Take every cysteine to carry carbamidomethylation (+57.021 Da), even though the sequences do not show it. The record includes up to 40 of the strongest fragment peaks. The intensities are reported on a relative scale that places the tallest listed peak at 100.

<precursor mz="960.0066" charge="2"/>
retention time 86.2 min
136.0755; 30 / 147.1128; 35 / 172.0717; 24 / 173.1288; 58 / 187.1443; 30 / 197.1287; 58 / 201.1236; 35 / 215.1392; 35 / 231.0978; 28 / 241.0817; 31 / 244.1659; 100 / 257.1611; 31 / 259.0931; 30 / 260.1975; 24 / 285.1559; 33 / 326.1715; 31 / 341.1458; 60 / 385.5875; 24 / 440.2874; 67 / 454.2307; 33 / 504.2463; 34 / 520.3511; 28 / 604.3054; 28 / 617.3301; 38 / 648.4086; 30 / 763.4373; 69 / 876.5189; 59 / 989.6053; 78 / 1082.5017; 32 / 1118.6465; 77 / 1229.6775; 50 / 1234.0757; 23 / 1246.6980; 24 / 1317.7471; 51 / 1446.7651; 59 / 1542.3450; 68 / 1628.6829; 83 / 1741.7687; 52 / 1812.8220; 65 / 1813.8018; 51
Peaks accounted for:
* 147.1128 = y1
* 187.1443 = a2
* 197.1287 = b2-H2O
* 215.1392 = b2
* 231.0978 = int(TE)
* 241.0817 = int(EE-H2O)
* 259.0931 = int(EE)
* 260.1975 = y2
* 326.1715 = b3-H2O
* 504.2463 = int(IDQF)
* 520.3511 = y4
* 648.4086 = y5
* 763.4373 = y6
* 876.5189 = y7
* 989.6053 = y8
* 1118.6465 = y9
* 1229.6775 = y10-NH3
* 1246.6980 = y10
* 1317.7471 = y11
Plausible peptides:
1. LTEEEAQELIDQFIIK (very high)
Modified residues: none
Calculated mass: 1917.9935 Da
Error: +2.7 ppm
Explained intensity: 45%
Source protein: Formate acetyltransferase (pflB, A0AAE6IX37)
Neutral mass: 1917.999 Da
Residues the ladder does not order: L1-T2, F13-I14

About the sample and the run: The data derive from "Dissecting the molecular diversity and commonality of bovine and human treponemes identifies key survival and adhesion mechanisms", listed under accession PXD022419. Experimental condition: organism: Treponema phagedenis; material: cell pellet. Digestion was done with trypsin. Spectrometer: Q Exactive.